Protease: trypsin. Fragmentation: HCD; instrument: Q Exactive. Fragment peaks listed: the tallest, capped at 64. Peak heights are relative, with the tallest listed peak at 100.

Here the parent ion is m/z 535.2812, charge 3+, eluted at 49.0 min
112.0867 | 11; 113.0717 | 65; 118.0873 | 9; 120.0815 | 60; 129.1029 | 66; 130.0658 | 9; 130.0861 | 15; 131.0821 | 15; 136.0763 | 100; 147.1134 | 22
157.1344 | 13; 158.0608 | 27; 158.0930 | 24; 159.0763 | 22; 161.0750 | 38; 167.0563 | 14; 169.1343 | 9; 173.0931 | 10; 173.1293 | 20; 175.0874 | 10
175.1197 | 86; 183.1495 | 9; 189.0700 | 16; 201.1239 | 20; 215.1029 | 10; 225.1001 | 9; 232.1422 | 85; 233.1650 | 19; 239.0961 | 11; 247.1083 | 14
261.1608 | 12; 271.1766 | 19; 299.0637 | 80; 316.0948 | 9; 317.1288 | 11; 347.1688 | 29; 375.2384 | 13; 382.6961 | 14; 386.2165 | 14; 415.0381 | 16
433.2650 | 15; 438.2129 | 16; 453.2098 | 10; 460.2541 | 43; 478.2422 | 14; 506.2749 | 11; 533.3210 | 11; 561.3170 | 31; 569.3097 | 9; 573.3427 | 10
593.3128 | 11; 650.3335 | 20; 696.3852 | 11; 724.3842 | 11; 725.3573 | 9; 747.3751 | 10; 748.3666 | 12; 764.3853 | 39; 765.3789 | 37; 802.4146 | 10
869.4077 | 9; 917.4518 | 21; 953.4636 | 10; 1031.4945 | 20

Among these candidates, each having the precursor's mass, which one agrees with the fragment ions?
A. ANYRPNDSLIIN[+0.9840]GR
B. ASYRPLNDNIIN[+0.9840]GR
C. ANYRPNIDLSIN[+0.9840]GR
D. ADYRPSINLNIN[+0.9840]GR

B fits best.

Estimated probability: 99%
Peak annotations: y1+ +R 175.1197, y2+ +G 232.1422, y3+ +N[+0.9840] 347.1688, y4+ +I 460.2541, y5+ +I 573.3427, b2+ +AS 159.0763, b4+ +YR 478.2422, b8+ 917.4518, b9+ +N 1031.4945, y1-NH3+ 158.0930, a2+ 131.0821, prec++ 802.4146, Imm-R-NH3 112.0867, Imm-Y 136.0763